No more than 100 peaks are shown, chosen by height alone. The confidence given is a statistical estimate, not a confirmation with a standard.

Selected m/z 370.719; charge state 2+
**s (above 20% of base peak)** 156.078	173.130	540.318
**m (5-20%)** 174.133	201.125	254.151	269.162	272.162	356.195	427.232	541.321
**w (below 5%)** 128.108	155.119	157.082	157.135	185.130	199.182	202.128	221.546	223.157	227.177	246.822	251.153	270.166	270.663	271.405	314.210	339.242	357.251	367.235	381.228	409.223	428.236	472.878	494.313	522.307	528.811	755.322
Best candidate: SLLASLH - 99%
Modifications: none; Theoretical neutral mass: 739.4228 Da; Backbone bonds with an ion: 5 of 6; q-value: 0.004; Peptide ends: one end was not made by the enzyme; Residues the ladder does not order: S1-L2
Annotation: 173.130 = a2 | 156.078 = y1 | 540.318 = y5 | 201.125 = b2 | 427.232 = y4 | 356.195 = y3 | 272.162 = internal LAS | 269.162 = y2 | 254.151 = internal LAS-H2O | 174.133 = a2 13C | 541.321 = y5 13C | 185.130 = internal LA | 157.082 = y1 13C | 428.236 = y4 13C | 409.223 = y4-H2O | 157.135 = internal LA-CO | 199.182 = internal LL-CO | 522.307 = y5-H2O | 314.210 = b3 | 270.663 = y5^2 | 202.128 = b2 13C | 367.235 = b4-H2O | 251.153 = y2-H2O | 227.177 = internal LL | 270.166 = y2 13C

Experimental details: Proteins were proteolysed with trypsin. Note that the data were acquired on Orbitrap Exploris 480 with HCD fragmentation.